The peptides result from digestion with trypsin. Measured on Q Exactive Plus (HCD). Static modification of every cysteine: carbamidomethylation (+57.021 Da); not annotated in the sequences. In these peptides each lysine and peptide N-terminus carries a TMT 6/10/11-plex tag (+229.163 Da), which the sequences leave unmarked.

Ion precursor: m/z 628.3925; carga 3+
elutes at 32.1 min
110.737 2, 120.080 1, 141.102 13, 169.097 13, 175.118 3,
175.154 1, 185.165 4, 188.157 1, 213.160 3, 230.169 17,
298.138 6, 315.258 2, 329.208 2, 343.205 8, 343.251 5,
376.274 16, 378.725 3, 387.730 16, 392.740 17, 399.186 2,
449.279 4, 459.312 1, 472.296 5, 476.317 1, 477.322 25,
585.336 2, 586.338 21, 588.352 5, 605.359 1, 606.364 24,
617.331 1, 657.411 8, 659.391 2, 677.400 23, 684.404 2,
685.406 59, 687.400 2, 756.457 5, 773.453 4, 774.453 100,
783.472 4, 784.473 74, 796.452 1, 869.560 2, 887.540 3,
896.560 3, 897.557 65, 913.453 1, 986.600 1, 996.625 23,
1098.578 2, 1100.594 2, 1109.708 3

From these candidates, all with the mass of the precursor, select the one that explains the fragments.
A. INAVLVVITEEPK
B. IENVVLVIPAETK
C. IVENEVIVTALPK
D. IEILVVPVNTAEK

Candidate B. Counting the matched b and y ions gives 2 for A, 16 for B, 3 for C and 4 for D.

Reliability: 99%
Marked peaks:
m/z 141.102: int. PA-CO
m/z 169.097: int. PA
m/z 185.165: int. VL-CO
m/z 213.160: int. VL
m/z 230.169: cleaved tag
m/z 298.138: int. PAE
m/z 315.258: a1
m/z 343.251: b1
m/z 376.274: y1
m/z 378.725: y5-H2O(2+)
m/z 387.730: y5(2+)
m/z 399.186: int. PAET
m/z 459.312: y2-H2O
m/z 472.296: b2
m/z 477.322: y2
m/z 586.338: b3
m/z 588.352: y3-H2O
m/z 606.364: y3
m/z 657.411: a4
m/z 659.391: y4-H2O
m/z 677.400: y4
m/z 685.406: b4
m/z 774.453: y5
m/z 784.473: b5
m/z 869.560: a6
m/z 887.540: y6
m/z 897.557: b6
m/z 986.600: y7
m/z 996.625: b7
m/z 1109.708: b8